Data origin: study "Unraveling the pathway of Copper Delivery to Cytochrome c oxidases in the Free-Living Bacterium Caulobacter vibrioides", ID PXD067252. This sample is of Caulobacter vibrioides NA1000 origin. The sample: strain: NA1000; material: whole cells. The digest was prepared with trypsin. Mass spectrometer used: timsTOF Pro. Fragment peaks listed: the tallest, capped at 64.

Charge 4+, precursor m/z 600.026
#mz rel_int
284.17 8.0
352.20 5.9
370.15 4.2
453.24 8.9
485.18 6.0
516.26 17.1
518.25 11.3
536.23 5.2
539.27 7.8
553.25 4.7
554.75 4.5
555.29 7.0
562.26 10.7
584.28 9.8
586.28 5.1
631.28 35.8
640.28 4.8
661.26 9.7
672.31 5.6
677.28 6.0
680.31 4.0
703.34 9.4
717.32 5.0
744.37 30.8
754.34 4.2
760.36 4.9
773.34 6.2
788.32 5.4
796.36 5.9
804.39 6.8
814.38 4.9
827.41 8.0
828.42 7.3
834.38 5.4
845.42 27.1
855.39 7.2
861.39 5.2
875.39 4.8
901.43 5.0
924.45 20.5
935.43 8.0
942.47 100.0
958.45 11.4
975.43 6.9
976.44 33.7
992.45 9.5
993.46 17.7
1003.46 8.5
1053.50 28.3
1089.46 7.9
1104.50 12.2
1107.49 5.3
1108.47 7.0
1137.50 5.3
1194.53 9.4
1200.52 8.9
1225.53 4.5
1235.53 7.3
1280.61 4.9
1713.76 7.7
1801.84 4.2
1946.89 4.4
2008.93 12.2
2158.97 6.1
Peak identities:
  942.47 y8
  631.28 y5
  744.37 y6
  1053.50 y9-NH3
  845.42 y7
  924.45 y8-H2O
  516.26 y4
  584.28 y10-H2O(2+)
  1194.53 b11-H2O
  453.24 int. TTIH
  284.17 y2
  827.41 y7-H2O
  1713.76 y15-NH3
  2158.97 y19-H2O
  485.18 int. DTMH
  352.20 int. TIH
  672.31 y12(2+)
  1137.50 b10-H2O
  875.39 b16-NH3(2+)
  1225.53 y11-NH3
  370.15 int. TMH
Best match: GYMTTIHSYTGDQPTLDTMHK (90%)
Modified residues: none | Chemical formula: C103H157N27O35S2 | Share of listed intensity explained: 51% | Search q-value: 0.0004 | Source protein: Glyceraldehyde 3-phosphate dehydrogenase (CCNA_03358, A0A0H3CEP3) | Observed mass: 2396.075 Da